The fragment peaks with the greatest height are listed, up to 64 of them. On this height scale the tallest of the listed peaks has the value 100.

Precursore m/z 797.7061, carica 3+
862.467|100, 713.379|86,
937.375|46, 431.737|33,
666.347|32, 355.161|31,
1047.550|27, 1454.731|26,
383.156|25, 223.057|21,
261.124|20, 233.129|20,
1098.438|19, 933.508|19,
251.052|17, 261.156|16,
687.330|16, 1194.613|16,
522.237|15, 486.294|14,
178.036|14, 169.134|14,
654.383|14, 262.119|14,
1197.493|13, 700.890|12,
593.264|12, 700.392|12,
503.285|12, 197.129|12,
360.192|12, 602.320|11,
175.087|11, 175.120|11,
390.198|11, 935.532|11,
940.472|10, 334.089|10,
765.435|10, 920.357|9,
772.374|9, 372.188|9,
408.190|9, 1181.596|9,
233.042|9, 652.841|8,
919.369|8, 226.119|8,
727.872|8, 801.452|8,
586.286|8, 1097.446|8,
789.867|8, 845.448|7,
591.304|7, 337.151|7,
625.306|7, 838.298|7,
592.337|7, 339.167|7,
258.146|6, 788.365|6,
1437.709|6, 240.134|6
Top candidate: C(mmts)TTDENKVPYFNAPVYLENK (confidence 99%)
Modifications: methylthio (MMTS) blocking on C1
Chemical formula: C106H159N25O34S2
Theoretical neutral mass: 2390.0923 Da
Precursor error: +1.8 ppm
Bonds covered: 10 of 19
Protein: H/ACA ribonucleoprotein complex subunit 1 (GAR1, Q9NY12)
Location: 88-107
Species: Homo sapiens
Order not fixed by the main ion series: C1-T2, T3-V8, P9-Y10, P14-V15, N19-K20
Fragment ions:
862.467|100 y7, 713.379|86 unknown,
937.375|46 b8, 431.737|33 y7²⁺,
666.347|32 y5, 355.161|31 unknown,
1047.550|27 y9, 1454.731|26 y12,
383.156|25 unknown, 223.057|21 a2,
261.124|20 int(PY), 233.129|20 int(PY-CO),
1098.438|19 unknown, 933.508|19 y8,
251.052|17 b2, 261.156|16 y2,
687.330|16 unknown, 1194.613|16 y10,
522.237|15 int(PYFN), 486.294|14 unknown,
178.036|14 unknown, 169.134|14 int(VP-CO),
654.383|14 unknown, 262.119|14 int(FN),
1197.493|13 b10, 700.890|12 unknown,
593.264|12 unknown, 700.392|12 unknown,
503.285|12 y4, 197.129|12 int(VP),
360.192|12 int(VPY), 602.320|11 int(PVYLE),
175.087|11 unknown, 175.120|11 unknown,
390.198|11 y3, 935.532|11 unknown,
940.472|10 unknown, 334.089|10 b3-H2O,
765.435|10 unknown, 920.357|9 b8-NH3,
772.374|9 unknown, 372.188|9 y3-H2O,
408.190|9 int(PYF), 1181.596|9 unknown,
233.042|9 b2-H2O, 652.841|8 unknown,
919.369|8 b8-H2O, 226.119|8 unknown,
727.872|8 y12²⁺, 801.452|8 unknown,
586.286|8 unknown, 1097.446|8 unknown,
789.867|8 unknown, 845.448|7 y7-NH3,
591.304|7 unknown, 337.151|7 unknown,
625.306|7 unknown, 838.298|7 unknown,
592.337|7 unknown, 339.167|7 unknown,
258.146|6 unknown, 788.365|6 unknown,
1437.709|6 y12-NH3, 240.134|6 unknown

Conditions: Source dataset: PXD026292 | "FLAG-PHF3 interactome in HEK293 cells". The specimen is from Homo sapiens. Enzyme: trypsin. Run on Q Exactive, fragmented with HCD.